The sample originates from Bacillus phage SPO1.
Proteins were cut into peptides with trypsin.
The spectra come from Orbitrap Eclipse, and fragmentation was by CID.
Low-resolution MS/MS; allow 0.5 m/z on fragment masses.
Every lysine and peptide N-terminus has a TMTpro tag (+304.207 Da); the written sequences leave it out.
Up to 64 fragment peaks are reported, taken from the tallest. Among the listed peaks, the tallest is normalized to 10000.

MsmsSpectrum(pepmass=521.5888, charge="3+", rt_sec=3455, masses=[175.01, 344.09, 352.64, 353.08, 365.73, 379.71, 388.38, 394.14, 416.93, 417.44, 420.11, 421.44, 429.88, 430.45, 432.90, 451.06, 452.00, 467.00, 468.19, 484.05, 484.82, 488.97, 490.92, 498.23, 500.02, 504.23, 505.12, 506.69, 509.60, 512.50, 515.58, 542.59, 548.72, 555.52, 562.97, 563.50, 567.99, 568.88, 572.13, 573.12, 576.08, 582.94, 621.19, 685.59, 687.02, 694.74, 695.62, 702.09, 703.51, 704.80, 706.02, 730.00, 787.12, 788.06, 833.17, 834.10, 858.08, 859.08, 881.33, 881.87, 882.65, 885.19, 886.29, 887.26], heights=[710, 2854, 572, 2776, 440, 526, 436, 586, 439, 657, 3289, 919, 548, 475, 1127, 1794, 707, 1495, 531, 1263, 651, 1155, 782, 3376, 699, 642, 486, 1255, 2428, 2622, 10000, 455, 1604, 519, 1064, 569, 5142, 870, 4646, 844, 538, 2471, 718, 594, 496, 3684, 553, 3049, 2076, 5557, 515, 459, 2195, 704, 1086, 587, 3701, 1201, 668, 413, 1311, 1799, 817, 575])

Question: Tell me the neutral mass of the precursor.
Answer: Evaluating 3 × (m/z − 1.00728) gives 1561.745 Da.

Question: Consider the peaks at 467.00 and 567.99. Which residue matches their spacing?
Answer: Subtraction gives 100.99, which matches the residue mass of threonine (T) (101.05).

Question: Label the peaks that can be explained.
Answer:
* 175.01 = y1 +R
* 467.00 = y3 +YE
* 567.99 = y4 +T
* 353.08 = y5 2+ +H
* 388.38 = y6 2+ +A
* 833.17 = y7 +G
* 416.93 = y7 2+
* 572.13 = y9 2+ +YF
* 420.11 = b1 +D
* 582.94 = b2 +Y
* 730.00 = b3 +F
* 787.12 = b4 +G
* 858.08 = b5 +A
* 498.23 = b6 2+ +H
* 548.72 = b7 2+ +T
* 694.74 = b9 2+ +YE
* 344.09 = y5-H2O 2+
* 488.97 = b6-H2O 2+
* 702.09 = a3
* 515.58 = prec-H2O 3+
* 468.19 = y3 iso1
* 568.88 = y4 iso1
* 788.06 = b4 iso1
* 834.10 = y7 iso1
* 859.08 = b5 iso1

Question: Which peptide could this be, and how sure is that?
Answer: DYFGAHTYER
Estimated probability: 99%
Runners-up: nothing close

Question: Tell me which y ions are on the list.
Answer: y1, y3, y4, y5, y6, y7 and y9.

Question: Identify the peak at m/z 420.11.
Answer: The peak at m/z 420.11 belongs to b1, i.e. the first residue (D), charge 1+.

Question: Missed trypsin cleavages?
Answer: There are none.

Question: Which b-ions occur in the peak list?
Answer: b1, b2, b3, b4, b5, b6, b7 and b9.